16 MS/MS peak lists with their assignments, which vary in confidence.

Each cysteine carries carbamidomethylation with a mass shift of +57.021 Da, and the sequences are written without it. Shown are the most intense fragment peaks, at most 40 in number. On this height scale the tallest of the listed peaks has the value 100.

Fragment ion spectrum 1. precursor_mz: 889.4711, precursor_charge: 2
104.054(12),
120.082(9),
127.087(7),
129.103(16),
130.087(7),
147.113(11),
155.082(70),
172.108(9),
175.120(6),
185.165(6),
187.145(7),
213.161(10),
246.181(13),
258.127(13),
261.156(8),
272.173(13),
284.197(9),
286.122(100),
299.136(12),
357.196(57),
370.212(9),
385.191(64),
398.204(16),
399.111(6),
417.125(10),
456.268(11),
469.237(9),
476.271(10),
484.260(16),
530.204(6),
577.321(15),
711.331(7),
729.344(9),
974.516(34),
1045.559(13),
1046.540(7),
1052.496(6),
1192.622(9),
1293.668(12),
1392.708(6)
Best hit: PGMVVTFAPSNVTTEVK picked at isotope +1 (90%)
Assignments:
imm(M)	104.054
imm(F)	120.082
a_2	127.087
y_1-H2O	129.103
y_1-NH3	130.087
y_1	147.113
b_2	155.082
y_2	246.181
a_3	258.127
b_3	286.122
int. PSN	299.136
a_4	357.196
b_4	385.191
int. PSNV	398.204
a_5	456.268
y_4	476.271
b_5	484.260
y_5	577.321
y_9	974.516
y_10	1045.559
y_11	1192.622
y_12	1293.668

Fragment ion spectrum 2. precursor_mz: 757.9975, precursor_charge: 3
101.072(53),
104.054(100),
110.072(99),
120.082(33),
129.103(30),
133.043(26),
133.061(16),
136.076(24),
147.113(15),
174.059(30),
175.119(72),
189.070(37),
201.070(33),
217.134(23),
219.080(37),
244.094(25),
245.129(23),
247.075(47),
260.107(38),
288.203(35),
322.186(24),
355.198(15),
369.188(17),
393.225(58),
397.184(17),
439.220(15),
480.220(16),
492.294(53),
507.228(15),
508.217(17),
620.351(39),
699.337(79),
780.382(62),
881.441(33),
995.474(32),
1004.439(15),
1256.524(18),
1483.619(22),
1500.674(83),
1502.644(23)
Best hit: no confident match

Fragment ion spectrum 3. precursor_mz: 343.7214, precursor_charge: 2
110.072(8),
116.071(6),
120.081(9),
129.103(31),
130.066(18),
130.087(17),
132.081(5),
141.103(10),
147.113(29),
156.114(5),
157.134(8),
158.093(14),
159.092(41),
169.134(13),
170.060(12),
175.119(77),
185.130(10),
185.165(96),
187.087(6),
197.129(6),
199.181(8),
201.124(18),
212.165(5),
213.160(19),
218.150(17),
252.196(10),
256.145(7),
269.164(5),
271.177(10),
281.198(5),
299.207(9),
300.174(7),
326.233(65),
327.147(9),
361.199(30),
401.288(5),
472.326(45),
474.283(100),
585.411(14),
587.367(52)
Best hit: unidentified

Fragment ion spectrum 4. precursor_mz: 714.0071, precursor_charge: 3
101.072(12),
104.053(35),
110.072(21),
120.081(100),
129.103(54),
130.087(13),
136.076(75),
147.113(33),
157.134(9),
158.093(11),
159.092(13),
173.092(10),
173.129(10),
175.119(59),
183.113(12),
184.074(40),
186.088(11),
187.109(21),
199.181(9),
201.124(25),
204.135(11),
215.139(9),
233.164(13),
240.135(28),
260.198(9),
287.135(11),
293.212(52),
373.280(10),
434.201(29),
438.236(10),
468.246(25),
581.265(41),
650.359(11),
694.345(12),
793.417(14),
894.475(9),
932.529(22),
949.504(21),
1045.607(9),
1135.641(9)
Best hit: unidentified

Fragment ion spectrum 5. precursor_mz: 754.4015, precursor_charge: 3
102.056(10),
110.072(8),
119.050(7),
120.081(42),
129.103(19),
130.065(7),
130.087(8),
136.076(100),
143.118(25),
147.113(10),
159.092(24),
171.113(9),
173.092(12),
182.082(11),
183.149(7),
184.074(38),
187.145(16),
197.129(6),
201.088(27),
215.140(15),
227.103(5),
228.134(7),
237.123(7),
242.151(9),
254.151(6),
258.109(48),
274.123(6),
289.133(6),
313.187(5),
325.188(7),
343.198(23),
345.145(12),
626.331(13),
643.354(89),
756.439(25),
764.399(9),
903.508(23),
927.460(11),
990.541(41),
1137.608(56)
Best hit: none found

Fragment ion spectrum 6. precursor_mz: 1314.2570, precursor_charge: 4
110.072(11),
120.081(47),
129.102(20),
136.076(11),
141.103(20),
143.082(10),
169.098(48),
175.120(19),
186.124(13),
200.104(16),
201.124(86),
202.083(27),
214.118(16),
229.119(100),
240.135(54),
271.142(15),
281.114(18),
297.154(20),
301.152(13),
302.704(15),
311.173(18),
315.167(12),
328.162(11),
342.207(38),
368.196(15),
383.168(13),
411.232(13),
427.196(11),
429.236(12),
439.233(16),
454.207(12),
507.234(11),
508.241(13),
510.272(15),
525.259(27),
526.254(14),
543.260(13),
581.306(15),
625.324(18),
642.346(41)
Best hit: unidentified

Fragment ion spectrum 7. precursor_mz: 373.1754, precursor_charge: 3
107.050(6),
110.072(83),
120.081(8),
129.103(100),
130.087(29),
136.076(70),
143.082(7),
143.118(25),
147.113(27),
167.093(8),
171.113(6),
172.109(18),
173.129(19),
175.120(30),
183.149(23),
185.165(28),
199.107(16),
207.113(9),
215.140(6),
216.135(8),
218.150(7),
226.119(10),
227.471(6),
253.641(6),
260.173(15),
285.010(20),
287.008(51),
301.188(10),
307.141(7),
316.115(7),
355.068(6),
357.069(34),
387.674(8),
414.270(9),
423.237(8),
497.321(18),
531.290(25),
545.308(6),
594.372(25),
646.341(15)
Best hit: none found

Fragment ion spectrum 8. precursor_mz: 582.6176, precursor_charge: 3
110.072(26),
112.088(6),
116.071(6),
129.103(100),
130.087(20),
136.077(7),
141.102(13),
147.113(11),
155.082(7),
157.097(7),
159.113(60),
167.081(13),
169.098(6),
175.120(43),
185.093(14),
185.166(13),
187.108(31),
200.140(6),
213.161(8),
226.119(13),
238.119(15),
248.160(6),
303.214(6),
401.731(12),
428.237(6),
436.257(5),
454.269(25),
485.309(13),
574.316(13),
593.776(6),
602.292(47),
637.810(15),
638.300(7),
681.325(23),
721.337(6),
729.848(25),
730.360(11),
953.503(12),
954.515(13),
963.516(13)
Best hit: SVTPSAPSSVTNGDRDR (90%)
Assignments:
imm(R-NH3)	112.088
a_2	159.113
b_2-H2O	169.098
y_1	175.120
b_2	187.108
y_3-H2O	428.237
y_11-NH3^2+	593.776
y_11^2+	602.292
y_12^2+	637.810
y_13^2+	681.325
y_14-NH3^2+	721.337
y_14^2+	729.848

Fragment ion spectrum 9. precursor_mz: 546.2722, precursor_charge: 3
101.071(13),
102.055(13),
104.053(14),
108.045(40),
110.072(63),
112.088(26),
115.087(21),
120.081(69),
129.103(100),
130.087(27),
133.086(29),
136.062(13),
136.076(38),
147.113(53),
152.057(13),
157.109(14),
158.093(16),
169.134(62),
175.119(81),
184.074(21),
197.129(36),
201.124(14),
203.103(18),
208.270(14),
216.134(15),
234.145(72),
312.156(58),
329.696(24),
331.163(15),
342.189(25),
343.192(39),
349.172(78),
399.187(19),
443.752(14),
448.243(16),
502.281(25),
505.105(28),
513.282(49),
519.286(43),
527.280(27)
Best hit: unidentified

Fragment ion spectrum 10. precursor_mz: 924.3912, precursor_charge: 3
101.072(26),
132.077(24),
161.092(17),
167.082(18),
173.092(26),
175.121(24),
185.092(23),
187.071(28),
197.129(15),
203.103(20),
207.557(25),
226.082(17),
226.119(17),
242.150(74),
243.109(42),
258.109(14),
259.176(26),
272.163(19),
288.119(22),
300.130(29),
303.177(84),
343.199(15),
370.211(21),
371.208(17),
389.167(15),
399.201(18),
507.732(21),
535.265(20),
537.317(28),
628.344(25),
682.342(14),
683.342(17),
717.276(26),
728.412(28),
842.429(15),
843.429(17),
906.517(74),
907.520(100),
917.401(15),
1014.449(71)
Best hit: none found

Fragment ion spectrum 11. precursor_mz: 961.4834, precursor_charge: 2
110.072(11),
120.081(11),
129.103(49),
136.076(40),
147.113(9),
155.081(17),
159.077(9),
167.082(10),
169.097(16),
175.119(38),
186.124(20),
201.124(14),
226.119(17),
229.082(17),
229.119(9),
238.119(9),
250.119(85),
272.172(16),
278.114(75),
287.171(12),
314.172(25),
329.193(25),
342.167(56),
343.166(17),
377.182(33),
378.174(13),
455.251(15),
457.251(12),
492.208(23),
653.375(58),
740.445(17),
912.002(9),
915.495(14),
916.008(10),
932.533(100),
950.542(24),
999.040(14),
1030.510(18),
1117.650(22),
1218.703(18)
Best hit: unassigned

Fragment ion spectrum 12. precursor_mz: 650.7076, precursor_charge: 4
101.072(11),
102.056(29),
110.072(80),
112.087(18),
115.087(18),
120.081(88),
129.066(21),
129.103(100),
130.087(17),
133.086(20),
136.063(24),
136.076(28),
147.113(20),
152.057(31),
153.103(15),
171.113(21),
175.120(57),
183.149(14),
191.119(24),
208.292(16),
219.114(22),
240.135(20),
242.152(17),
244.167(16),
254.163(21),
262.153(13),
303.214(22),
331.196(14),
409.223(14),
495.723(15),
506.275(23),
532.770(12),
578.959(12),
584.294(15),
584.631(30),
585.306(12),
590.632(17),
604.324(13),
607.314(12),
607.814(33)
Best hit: no confident match

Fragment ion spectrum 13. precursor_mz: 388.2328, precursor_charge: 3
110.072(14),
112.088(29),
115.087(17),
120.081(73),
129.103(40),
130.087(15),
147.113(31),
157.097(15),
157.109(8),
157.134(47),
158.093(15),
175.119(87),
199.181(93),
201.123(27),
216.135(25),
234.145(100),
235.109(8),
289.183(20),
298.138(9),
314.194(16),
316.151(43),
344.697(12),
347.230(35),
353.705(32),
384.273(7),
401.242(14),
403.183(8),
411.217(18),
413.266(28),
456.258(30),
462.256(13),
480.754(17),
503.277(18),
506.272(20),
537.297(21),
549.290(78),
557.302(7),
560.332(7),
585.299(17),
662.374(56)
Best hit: no confident match

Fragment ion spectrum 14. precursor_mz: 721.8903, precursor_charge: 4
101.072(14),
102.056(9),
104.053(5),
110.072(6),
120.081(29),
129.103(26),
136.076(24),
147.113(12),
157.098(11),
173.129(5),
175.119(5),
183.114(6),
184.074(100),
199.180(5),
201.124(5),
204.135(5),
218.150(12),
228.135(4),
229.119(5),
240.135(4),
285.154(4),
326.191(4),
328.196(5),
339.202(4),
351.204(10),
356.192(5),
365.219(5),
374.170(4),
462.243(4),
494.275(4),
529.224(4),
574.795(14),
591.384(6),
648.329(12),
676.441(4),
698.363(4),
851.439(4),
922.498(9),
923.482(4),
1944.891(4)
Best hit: no confident match

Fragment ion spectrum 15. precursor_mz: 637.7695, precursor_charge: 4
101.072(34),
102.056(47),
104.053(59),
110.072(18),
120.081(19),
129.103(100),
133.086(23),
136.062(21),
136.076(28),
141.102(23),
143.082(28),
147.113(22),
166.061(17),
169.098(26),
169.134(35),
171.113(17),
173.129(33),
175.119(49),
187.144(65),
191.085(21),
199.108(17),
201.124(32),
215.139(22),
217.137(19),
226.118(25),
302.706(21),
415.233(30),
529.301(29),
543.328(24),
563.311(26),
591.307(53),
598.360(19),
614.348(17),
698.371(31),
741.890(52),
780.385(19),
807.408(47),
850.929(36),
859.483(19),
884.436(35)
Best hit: unassigned

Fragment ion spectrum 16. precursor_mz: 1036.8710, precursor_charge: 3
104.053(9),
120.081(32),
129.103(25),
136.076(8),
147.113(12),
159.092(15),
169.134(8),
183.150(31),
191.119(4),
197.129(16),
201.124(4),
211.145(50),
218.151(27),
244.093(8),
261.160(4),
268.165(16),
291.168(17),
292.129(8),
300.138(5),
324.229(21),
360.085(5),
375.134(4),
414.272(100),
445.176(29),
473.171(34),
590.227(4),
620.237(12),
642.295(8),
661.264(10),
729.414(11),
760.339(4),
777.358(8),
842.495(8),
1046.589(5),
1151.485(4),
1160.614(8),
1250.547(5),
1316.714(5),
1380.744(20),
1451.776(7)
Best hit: unassigned

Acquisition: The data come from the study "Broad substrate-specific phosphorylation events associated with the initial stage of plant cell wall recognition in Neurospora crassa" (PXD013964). The sample analysed here came from Neurospora crassa. The proteins were cleaved with trypsin. Acquired on Q Exactive.